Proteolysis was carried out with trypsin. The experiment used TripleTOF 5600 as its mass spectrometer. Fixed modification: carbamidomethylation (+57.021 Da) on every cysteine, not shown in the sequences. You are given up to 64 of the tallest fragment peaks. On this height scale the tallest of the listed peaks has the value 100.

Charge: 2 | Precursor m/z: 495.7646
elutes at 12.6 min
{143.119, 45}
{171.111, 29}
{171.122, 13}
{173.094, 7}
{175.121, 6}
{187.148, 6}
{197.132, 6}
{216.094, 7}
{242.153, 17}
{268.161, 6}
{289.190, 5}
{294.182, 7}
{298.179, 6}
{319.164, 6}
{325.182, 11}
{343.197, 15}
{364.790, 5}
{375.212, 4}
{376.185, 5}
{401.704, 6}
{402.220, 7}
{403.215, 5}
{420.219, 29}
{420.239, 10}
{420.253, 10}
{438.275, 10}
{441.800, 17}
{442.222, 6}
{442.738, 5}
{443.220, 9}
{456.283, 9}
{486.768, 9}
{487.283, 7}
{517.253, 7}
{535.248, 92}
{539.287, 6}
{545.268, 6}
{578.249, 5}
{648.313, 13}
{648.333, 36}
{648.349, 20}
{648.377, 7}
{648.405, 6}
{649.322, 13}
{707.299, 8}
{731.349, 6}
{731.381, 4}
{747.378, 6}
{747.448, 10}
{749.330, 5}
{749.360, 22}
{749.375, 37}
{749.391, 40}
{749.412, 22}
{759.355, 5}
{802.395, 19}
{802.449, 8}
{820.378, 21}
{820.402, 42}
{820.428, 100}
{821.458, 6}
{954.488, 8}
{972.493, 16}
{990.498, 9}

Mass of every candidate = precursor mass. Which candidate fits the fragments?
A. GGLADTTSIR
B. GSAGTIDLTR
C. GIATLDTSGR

C fits best. b and y ion matches: 1 for A, 2 for B and 10 for C.

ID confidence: firm
Fragment ions:
175.121,y(1)
420.219,y(4)
535.248,y(5)
648.333,y(6)
749.375,y(7)
820.428,y(8)
171.111,b(2)
242.153,b(3)
343.197,b(4)
456.283,b(5)
731.381,y(7)-H2O
802.395,y(8)-H2O
401.704,y(8)-H2O²⁺
325.182,b(4)-H2O
438.275,b(5)-H2O
143.119,a(2)
486.768,p-H2O²⁺
173.094,internal-AT